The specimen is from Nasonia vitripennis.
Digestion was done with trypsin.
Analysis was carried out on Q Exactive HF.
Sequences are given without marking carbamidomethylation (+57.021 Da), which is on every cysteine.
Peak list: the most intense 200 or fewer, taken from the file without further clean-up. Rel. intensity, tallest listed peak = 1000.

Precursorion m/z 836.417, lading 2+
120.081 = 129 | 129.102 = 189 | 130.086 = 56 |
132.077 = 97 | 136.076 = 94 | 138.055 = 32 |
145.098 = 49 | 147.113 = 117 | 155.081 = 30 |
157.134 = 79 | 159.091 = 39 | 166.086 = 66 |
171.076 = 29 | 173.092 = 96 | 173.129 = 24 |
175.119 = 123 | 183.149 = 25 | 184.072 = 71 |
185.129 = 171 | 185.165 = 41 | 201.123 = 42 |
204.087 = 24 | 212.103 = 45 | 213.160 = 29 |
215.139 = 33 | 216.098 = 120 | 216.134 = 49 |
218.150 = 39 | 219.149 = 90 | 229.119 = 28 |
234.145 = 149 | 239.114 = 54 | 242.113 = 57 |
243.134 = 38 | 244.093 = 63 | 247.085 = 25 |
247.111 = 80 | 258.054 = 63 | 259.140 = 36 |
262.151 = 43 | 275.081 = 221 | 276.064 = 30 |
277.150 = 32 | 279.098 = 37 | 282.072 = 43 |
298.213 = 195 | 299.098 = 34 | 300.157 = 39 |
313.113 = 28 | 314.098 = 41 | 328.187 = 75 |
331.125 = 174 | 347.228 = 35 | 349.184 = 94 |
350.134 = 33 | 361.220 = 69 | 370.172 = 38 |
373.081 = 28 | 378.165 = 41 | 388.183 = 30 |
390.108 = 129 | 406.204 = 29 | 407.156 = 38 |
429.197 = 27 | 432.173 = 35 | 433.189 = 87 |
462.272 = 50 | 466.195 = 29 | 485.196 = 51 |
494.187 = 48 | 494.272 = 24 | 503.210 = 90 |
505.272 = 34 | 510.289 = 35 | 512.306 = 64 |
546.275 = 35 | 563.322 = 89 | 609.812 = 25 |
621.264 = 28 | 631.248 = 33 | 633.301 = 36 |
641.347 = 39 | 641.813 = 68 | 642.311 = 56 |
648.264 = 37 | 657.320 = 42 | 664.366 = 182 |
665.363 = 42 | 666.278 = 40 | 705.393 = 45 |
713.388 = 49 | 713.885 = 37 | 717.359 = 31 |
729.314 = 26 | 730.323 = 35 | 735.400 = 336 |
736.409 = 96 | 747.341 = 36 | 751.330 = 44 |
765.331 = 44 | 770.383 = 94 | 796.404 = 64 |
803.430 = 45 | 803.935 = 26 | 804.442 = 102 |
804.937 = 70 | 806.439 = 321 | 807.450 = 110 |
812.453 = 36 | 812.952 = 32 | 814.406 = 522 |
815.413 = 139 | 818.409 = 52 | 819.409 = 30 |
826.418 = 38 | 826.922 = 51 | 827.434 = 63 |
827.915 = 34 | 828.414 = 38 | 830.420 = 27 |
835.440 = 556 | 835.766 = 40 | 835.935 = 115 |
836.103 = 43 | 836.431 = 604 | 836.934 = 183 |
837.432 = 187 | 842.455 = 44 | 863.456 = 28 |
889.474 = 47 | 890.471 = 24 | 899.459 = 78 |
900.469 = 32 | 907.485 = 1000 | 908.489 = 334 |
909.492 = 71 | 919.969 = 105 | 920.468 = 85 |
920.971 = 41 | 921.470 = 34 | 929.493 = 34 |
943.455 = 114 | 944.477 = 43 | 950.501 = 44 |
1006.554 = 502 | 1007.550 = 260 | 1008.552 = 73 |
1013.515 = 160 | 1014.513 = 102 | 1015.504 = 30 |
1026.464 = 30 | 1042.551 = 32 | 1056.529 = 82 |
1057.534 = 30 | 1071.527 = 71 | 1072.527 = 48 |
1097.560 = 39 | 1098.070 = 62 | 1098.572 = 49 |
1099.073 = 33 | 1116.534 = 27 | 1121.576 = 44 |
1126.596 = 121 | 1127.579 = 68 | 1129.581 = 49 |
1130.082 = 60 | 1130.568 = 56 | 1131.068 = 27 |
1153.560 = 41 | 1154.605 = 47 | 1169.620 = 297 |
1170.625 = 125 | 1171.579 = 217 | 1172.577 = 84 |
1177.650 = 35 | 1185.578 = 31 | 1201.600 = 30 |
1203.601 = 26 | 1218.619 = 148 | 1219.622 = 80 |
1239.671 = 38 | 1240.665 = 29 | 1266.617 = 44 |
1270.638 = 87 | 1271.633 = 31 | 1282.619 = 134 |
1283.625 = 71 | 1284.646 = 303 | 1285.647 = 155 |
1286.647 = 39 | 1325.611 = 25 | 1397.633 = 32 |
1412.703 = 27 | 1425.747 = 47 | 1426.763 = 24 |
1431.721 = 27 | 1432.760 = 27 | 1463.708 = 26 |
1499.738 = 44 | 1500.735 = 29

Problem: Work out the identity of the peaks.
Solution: y1 +R at 175.119, y2 +S at 262.151, y3 +S at 349.184, y4 +L at 462.272, y6 +TT at 664.366, y7 +A at 735.400, y8 +A at 806.439, y9 +T at 907.485, y10 +V at 1006.554, y11 +Y at 1169.620, y12 +D at 1284.646, y13 +Q at 1412.703, y14 +S at 1499.738, b2 +AT at 173.092, b4 +SQ at 388.183, b5 +D at 503.210, b6 +Y at 666.278, y9-H2O at 889.474, b2-H2O at 155.081, b3-H2O at 242.113, b4-H2O at 370.172, b5-H2O at 485.196, b6-H2O at 648.264, a2 at 145.098, internal SQD-H2O at 313.113, internal SQD at 331.125, internal DYV at 378.165, internal QDY at 407.156, internal TSQD at 432.173, internal SQDY at 494.187, Imm-Y at 136.076, y7 isotope at 736.409, y9-H2O isotope at 890.471, y9 isotope at 908.489, y9 2nd isotope at 909.492, y10 isotope at 1007.550, y10 2nd isotope at 1008.552, y11 isotope at 1170.625, y12 isotope at 1285.647, y12 2nd isotope at 1286.647, y14 isotope at 1500.735

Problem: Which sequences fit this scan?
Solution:
- ATSQDYVTAATTLSSR - 90%
Probably co-isolated: NCDPNGPLM[+15.9949]M[+15.9949]YISK (2+), giving y1 at 147.113, y2 at 234.145, b2 at 275.081, y3 at 347.228, b3 at 390.108, y9 at 1071.527, y11 at 1282.619